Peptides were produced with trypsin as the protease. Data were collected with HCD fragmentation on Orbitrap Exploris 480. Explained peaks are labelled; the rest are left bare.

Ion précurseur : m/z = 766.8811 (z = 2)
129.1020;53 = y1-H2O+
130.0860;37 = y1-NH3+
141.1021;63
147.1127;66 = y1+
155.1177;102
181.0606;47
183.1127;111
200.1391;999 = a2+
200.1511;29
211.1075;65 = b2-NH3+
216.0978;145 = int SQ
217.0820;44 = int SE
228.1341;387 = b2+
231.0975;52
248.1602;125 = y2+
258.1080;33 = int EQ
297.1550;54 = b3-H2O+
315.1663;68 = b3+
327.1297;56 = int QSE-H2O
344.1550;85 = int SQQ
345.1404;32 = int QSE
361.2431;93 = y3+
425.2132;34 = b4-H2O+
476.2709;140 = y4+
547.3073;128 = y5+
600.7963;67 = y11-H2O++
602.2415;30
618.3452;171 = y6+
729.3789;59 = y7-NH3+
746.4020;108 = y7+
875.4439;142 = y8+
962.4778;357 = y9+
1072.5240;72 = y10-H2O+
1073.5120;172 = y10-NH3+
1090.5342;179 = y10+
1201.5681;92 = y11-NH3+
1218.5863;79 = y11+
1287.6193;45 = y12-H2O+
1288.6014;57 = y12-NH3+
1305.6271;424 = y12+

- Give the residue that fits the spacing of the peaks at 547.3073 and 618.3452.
  Gap 71.0379: alanine (A), residue mass 71.0371.

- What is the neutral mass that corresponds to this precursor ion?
  1531.748 Da [(m/z − 1.00728) × 2].

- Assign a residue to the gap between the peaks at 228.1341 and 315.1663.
  Gap 87.0322: serine (S), residue mass 87.0320.

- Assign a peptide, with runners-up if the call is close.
  NISQQSEQAADLTK
ID confidence: confident

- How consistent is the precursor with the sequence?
  Calculation gives m/z 766.8812, hence an error of -0.1 ppm.

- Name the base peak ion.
  m/z 200.1391 represents a2+, namely the first 2 residues (NI), charge 1+, minus CO.

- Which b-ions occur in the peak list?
  b2 and b3.

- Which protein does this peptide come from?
  Eukaryotic translation initiation factor 5B (AXG93_4242s1090, A0A176VVP8), residues 742 to 755; number of other genes with the same peptide: 1.